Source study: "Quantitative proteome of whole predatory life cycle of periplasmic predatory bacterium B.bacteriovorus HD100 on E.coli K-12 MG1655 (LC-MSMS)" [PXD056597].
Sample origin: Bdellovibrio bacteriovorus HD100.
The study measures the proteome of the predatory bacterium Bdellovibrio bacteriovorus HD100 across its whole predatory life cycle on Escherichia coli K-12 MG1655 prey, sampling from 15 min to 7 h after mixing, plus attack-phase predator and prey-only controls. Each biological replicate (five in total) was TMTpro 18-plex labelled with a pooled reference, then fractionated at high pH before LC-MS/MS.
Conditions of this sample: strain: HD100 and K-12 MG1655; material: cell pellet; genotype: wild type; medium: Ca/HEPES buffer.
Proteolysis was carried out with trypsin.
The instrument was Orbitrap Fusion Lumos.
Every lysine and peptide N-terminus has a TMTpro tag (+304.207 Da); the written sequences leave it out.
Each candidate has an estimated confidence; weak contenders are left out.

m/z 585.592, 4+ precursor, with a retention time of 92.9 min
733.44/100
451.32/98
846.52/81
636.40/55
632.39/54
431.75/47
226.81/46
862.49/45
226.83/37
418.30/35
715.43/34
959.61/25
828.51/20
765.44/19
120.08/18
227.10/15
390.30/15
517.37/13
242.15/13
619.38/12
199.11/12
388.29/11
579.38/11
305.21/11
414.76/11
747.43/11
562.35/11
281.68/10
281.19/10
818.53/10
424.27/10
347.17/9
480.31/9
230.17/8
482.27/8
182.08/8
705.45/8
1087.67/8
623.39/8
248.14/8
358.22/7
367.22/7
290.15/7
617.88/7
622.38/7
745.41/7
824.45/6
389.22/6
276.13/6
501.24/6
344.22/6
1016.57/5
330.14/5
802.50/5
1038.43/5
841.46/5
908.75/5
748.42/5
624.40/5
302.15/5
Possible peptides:
1. IVDTLLQFAATPEGQK (prob. 0.99)
Modifications: only the fixed ones
Chemical formula: C94[13C]14H177N21[15N]4O31
Monoisotopic mass: 2338.3393 Da
Explained intensity: 77%
From protein: Phosphonates-binding protein (B9G79_03830, A0A1Z3N5L2)
Protein positions: 248-263
Species: Bdellovibrio bacteriovorus
Observed mass: 2338.339 Da
Explained peaks:
733.44/100 (b4)
451.32/98 (y1)
846.52/81 (b5)
636.40/55 (y3)
632.39/54 (b3)
431.75/47 (y5++)
226.81/46 (unknown)
862.49/45 (y5)
226.83/37 (unknown)
418.30/35 (b1)
715.43/34 (b4-H2O)
959.61/25 (b6)
828.51/20 (b5-H2O)
765.44/19 (y4)
120.08/18 (imm(F))
227.10/15 (int PE)
390.30/15 (a1)
517.37/13 (b2)
242.15/13 (int LQ)
619.38/12 (y3-NH3)
199.11/12 (int TP)
388.29/11 (unknown)
579.38/11 (y2)
305.21/11 (intact tag)
414.76/11 (unknown)
747.43/11 (y4-H2O)
562.35/11 (y2-NH3)
281.68/10 (y2-NH3++)
281.19/10 (unknown)
818.53/10 (a5)
424.27/10 (unknown)
347.17/9 (int QFA)
480.31/9 (unknown)
230.17/8 (unknown)
482.27/8 (y6++)
182.08/8 (unknown)
705.45/8 (a4)
1087.67/8 (b7)
623.39/8 (unknown)
248.14/8 (int QF-CO)
358.22/7 (unknown)
367.22/7 (unknown)
290.15/7 (int FAA)
617.88/7 (unknown)
622.38/7 (unknown)
745.41/7 (unknown)
824.45/6 (unknown)
389.22/6 (int LQF)
276.13/6 (int QF)
501.24/6 (unknown)
344.22/6 (unknown)
1016.57/5 (y7-H2O)
330.14/5 (unknown)
802.50/5 (unknown)
1038.43/5 (unknown)
841.46/5 (unknown)
908.75/5 (unknown)
748.42/5 (unknown)
624.40/5 (unknown)
302.15/5 (unknown)